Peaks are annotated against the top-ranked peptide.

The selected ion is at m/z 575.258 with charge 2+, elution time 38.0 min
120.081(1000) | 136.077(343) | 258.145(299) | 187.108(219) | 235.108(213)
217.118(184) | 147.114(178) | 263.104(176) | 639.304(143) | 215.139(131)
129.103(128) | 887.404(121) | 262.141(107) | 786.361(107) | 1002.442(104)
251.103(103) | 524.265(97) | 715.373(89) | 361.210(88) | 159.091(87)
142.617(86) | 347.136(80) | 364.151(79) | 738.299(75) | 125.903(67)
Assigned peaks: 120.081 imm F | 129.103 y1-H2O+ | 136.077 imm Y | 147.114 y1+ | 235.108 a2+ | 262.141 y2+ | 263.104 b2+ | 361.210 y3+ | 364.151 b3+ | 524.265 y4+ | 639.304 y5+ | 786.361 y6+ | 887.404 y7+ | 1002.442 y8+
Plausible peptides:
- FDTFDYVDK, 99%
Modifications: none
Elemental formula: C54H72N10O18
Theoretical neutral mass: 1148.5026 Da
Bonds covered: 8 of 8
Source protein: Aminopeptidase NAALADL1 (NAALADL1, Q9UQQ1)
Protein positions: 548-556
Taxon: Homo sapiens
Cleavage: one end was not made by the enzyme

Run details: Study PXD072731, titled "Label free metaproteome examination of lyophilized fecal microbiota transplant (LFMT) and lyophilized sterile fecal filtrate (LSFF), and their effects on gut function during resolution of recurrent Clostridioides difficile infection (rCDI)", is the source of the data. The sample was taken from Homo sapiens. The peptides come from proteins digested with trypsin. The instrument in this experiment was Orbitrap Exploris 480; ions were fragmented by HCD.